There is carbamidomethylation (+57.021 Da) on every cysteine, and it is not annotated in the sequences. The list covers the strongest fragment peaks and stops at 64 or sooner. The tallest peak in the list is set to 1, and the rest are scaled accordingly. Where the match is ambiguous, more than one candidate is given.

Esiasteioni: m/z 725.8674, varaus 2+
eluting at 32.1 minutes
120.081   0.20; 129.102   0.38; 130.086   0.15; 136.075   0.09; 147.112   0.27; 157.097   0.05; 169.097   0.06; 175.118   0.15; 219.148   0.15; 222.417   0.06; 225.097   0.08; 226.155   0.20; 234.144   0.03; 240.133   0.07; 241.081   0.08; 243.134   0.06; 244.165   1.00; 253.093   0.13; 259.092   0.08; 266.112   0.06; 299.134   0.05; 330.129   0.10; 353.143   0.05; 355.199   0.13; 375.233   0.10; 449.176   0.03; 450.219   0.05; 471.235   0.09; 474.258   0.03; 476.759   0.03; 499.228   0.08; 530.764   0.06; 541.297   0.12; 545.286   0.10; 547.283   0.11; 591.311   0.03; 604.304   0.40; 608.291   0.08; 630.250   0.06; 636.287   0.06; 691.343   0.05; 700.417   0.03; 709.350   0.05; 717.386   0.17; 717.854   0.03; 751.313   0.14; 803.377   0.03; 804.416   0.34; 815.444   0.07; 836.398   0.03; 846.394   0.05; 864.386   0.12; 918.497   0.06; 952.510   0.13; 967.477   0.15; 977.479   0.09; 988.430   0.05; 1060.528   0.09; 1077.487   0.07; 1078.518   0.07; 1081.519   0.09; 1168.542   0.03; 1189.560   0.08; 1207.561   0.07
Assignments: 147.112 -> y(1)+ +K; 244.165 -> y(2)+ +P; 474.258 -> y(4)+ +TE; 700.417 -> y(6)+ +LL; 815.444 -> y(7)+ +D; 952.510 -> y(8)+ +H; 476.759 -> y(8)++; 545.286 -> y(9)++ +H; 499.228 -> b(4)+; 636.287 -> b(5)+ +H; 751.313 -> b(6)+ +D; 864.386 -> b(7)+ +L; 977.479 -> b(8)+ +L; 1078.518 -> b(9)+ +T; 1207.561 -> b(10)+ +E; 129.102 -> y(1)-H2O+; 130.086 -> y(1)-NH3+; 226.155 -> y(2)-H2O+; 355.199 -> y(3)-H2O+; 846.394 -> b(7)-H2O+; 1060.528 -> b(9)-H2O+; 530.764 -> b(9)-H2O++; 1189.560 -> b(10)-H2O+; 219.148 -> a(2)+; 471.235 -> a(4)+; 608.291 -> a(5)+; 836.398 -> a(7)+; 225.097 -> DH-CO internal; 253.093 -> DH internal; 120.081 -> imm F
Top hit: FVDHHDLLTEPK - 99%
Formula: C66H99N17O20
Error: -3.4 ppm
Share of listed intensity explained: 58%
Protein match: Meiosis-specific coiled-coil domain-containing protein MEIOC (Meioc, A2AG06)
Protein positions: 177-188
Protein's organism: Mus musculus
Measured neutral mass: 1449.720 Da
Stretches of unproven order: F1-D3
Looks chimeric with: EGPSNYSIGPTSSR, charge 2, m/z 726.34; its peaks: 175.118 -> y(1)+; 547.283 -> y(5)+; 604.304 -> y(6)+; 717.386 -> y(7)+; 804.416 -> y(8)+; 967.477 -> y(9)+; 1081.519 -> y(10)+

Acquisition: This one is from Mus musculus. Digested with trypsin. Mass spectrometer Q Exactive HF, fragmentation HCD.